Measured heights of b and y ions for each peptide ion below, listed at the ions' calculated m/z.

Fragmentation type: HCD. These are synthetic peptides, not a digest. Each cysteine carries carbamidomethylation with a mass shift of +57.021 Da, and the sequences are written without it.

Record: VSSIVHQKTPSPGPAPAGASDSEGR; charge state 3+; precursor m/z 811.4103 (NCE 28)
[175.119,0.02] <y1>
[187.108,0.03] <b2>
[232.140,0.08] <y2>
[274.140,0.03] <b3>
[387.224,0.14] <b4>
[448.215,0.12] <y4>
[473.715,0.43] <y10 2+>
[486.292,0.07] <b5>
[490.780,0.02] <b9 2+>
[509.233,0.02] <y11 2+>
[557.760,0.17] <y12 2+>
[563.242,0.02] <y5>
[582.822,0.09] <b11 2+>
[623.351,0.13] <b6>
[631.349,0.03] <b12 2+>
[634.797,0.87] <y14 2+>
[650.274,0.06] <y6>
[659.859,0.09] <b13 2+>
[678.313,0.02] <y15 2+>
[708.386,0.02] <b14 2+>
[721.311,0.02] <y7>
[726.839,0.23] <y16 2+>
[743.904,0.62] <b15 2+>
[751.410,0.11] <b7>
[777.363,0.09] <y17 2+>
[778.333,0.19] <y8>
[792.431,0.02] <b16 2+>
[827.949,0.07] <b17 2+>
[841.411,0.15] <y18 2+>
[849.370,0.09] <y9>
[879.505,0.06] <b8>
[891.979,0.02] <b19 2+>
[905.440,0.15] <y19 2+>
[946.422,1.00] <y10>
[973.969,0.37] <y20 2+>
[980.552,0.09] <b9>
[993.008,0.03] <b21 2+>
[1017.460,0.07] <y11>
[1023.504,0.12] <y21 2+>
[1101.045,0.03] <b23 2+>
[1114.512,0.13] <y12>
[1123.562,0.02] <y23 2+>
[1164.637,0.22] <b11>
[1171.534,0.09] <y13>
[1268.587,0.10] <y14>
[1318.711,0.08] <b13>
[1452.671,0.03] <y16>
[1486.801,0.06] <b15>

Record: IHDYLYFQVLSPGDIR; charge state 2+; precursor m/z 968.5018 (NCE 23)
[175.119,0.10] <y1>
[251.150,0.49] <b2>
[288.203,0.64] <y2>
[366.177,0.28] <b3>
[529.241,0.20] <b4>
[557.304,1.00] <y5>
[642.325,0.54] <b5>
[644.336,1.00] <y6>
[757.420,0.44] <y7>
[805.388,0.43] <b6>
[856.489,0.27] <y8>
[911.960,0.21] <y15 2+>
[952.456,0.29] <b7>
[984.547,0.33] <y9>
[1080.515,0.25] <b8>
[1131.616,0.48] <y10>
[1179.583,0.41] <b9>
[1292.667,0.60] <b10>
[1294.679,0.57] <y11>
[1379.699,0.45] <b11>
[1407.763,0.18] <y12>
[1570.826,0.16] <y13>
[1648.801,0.16] <b14>
[1685.853,0.37] <y14>

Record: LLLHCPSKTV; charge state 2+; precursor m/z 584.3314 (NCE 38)
[110.071,1.00] <immonium H>
[118.086,0.25] <y1>
[219.134,0.83] <y2>
[227.175,0.99] <b2>
[414.705,0.16] <y7 2+>
[477.318,0.58] <b4>
[531.314,0.46] <y5>
[637.349,0.68] <b5>
[691.344,0.36] <y6>
[821.434,0.18] <b7>
[828.403,0.23] <y7>

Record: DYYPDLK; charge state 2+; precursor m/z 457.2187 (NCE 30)
[147.113,0.20] <y1>
[260.197,0.55] <y2>
[279.098,0.34] <b2>
[318.174,0.04] <y5 2+>
[375.224,0.14] <y3>
[472.277,1.00] <y4>
[635.340,0.92] <y5>
[798.403,0.02] <y6>

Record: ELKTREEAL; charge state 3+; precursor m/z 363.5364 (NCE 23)
[132.102,1.00] <y1>
[203.139,0.08] <y2>
[243.134,0.14] <b2>
[423.738,0.07] <y7 2+>
[443.735,0.32] <b7 2+>
[479.254,0.78] <b8 2+>

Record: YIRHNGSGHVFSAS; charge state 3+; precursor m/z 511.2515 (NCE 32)
[106.050,0.23] <y1>
[177.087,0.08] <y2>
[285.661,0.01] <b4 2+>
[342.682,0.03] <b5 2+>
[371.193,0.02] <b6 2+>
[433.256,0.03] <b3>
[443.220,0.05] <b8 2+>
[511.749,1.00] <b9 2+>
[561.284,0.30] <b10 2+>
[570.315,0.03] <b4>
[628.300,0.02] <y12 2+>
[634.818,0.10] <b11 2+>
[678.334,0.06] <b12 2+>
[713.852,0.03] <b13 2+>
[828.411,0.03] <b7>
[885.433,0.09] <b8>
[1022.492,0.03] <b9>

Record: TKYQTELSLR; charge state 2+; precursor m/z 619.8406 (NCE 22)
[175.119,0.04] <y1>
[230.150,0.61] <b2>
[288.203,0.02] <y2>
[393.213,0.12] <b3>
[488.319,0.07] <y4>
[505.269,0.05] <y8 2+>
[521.272,0.06] <b4>
[569.317,0.12] <y9 2+>
[617.362,0.08] <y5>
[622.320,0.03] <b5>
[718.409,0.21] <y6>
[751.362,0.05] <b6>
[846.468,0.25] <y7>
[864.446,0.04] <b7>
[1009.531,1.00] <y8>
[1064.562,0.02] <b9>

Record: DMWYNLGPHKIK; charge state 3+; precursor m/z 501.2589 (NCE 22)
[147.113,0.01] <y1>
[247.075,0.08] <b2>
[260.197,0.01] <y2>
[340.216,0.01] <y6 2+>
[396.758,0.01] <y7 2+>
[433.154,0.03] <b3>
[453.780,0.05] <y8 2+>
[535.311,0.37] <y9 2+>
[622.404,0.01] <y5>
[628.351,1.00] <y10 2+>
[679.425,0.03] <y6>
[693.871,0.01] <y11 2+>
[792.509,0.01] <y7>
[906.552,0.02] <y8>

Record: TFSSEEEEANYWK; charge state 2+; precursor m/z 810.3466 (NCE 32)
[147.113,0.19] <y1>
[249.123,1.00] <b2>
[333.192,0.46] <y2>
[336.155,0.19] <b3>
[496.255,0.31] <y3>
[610.298,0.36] <y4>
[681.336,0.39] <y5>
[810.378,0.43] <y6>
[939.421,0.38] <y7>
[1068.463,0.49] <y8>
[1197.506,0.27] <y9>
[1284.538,0.38] <y10>
[1371.570,1.00] <y11>

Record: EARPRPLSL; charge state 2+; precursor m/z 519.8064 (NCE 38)
[132.102,0.26] <y1>
[201.087,0.05] <b2>
[219.134,0.41] <y2>
[305.675,0.14] <b5 2+>
[332.218,0.02] <y3>
[341.716,0.03] <y6 2+>
[354.201,0.02] <b6 2+>
[357.188,0.22] <b3>
[410.743,0.09] <b7 2+>
[429.271,0.11] <y4>
[454.259,0.49] <b8 2+>
[455.285,0.76] <y8 2+>
[585.372,0.05] <y5>
[610.342,0.06] <b5>
[682.425,1.00] <y6>

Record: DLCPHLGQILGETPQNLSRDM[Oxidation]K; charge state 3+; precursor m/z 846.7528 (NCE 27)
[147.113,0.06] <y1>
[229.118,0.16] <b2>
[294.148,0.45] <y2>
[389.149,0.35] <b3>
[409.175,0.03] <y3>
[440.221,0.03] <y7 2+>
[461.216,0.08] <b8 2+>
[517.758,0.10] <b9 2+>
[552.777,0.77] <y9 2+>
[565.276,0.03] <y4>
[574.300,0.10] <b10 2+>
[602.811,0.05] <b11 2+>
[603.301,0.40] <y10 2+>
[623.261,0.18] <b5>
[652.308,0.16] <y5>
[667.332,0.10] <b12 2+>
[667.822,0.11] <y11 2+>
[696.333,0.19] <y12 2+>
[717.856,0.13] <b13 2+>
[736.345,0.27] <b6>
[752.875,0.13] <y13 2+>
[765.392,0.14] <y6>
[793.366,0.05] <b7>
[809.417,0.12] <y14 2+>
[879.435,0.13] <y7>
[887.433,0.03] <b16 2+>
[901.957,0.47] <y16 2+>
[921.425,0.20] <b8>
[943.975,0.05] <b17 2+>
[958.499,0.23] <y17 2+>
[1007.494,0.06] <y8>
[1027.028,0.11] <y18 2+>
[1034.509,0.28] <b9>
[1075.555,1.00] <y19 2+>
[1104.547,0.65] <y9>
[1123.055,0.29] <b20 2+>
[1147.593,0.16] <b10>
[1155.570,0.07] <y20 2+>
[1196.573,0.04] <b21 2+>
[1204.614,0.07] <b11>
[1205.594,0.17] <y10>
[1333.657,0.17] <b12>
[1334.637,0.10] <y11>
[1391.658,0.12] <y12>
[1434.705,0.20] <b13>
[1504.742,0.04] <y13>

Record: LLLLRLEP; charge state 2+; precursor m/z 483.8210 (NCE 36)
[116.071,0.28] <y1>
[227.175,0.23] <b2>
[514.298,0.08] <y4>
[609.445,0.10] <b5>
[627.382,0.24] <y5>
[740.466,1.00] <y6>
[851.571,0.10] <b7>
[853.551,0.27] <y7>